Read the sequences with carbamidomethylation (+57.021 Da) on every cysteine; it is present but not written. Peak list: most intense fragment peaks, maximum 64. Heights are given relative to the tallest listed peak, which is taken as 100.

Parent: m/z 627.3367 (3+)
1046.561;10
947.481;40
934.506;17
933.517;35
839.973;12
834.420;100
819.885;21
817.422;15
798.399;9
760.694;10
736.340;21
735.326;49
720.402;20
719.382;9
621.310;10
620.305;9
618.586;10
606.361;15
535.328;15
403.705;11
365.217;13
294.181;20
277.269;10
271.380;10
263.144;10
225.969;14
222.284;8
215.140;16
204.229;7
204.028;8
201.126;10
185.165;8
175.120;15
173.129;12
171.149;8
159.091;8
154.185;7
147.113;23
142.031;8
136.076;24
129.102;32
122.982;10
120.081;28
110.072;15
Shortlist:
- DKYGGVDVLVNNAGIAFK, near certain
Molecular formula: C85H134N22O26
Precursor mass error: +2.3 ppm
Share of listed intensity explained: 46%
Backbone bonds with an ion: 10 of 17
Neutral mass: 1878.988 Da
Residues the ladder does not order: D1-V6, V8-L9, G14-I15
Explained peaks:
120.081: imm(F)
129.102: y1-H2O
136.076: imm(Y)
147.113: y1
294.181: y2
365.217: y3
535.328: y5
606.361: y6
620.305: b6
720.402: y7
735.326: b7
817.422: y8-NH3
933.517: y9
947.481: b9
1046.561: b10

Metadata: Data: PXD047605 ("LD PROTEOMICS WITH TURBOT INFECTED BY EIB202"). The sample material stems from Scophthalmus maximus. Sample details: material: liver lipid droplets; time: 48 hours post-injection; treatment: PBS injection (control). Proteins were subjected to digestion with trypsin. Fragment spectra were generated by HCD and measured on Q Exactive HF.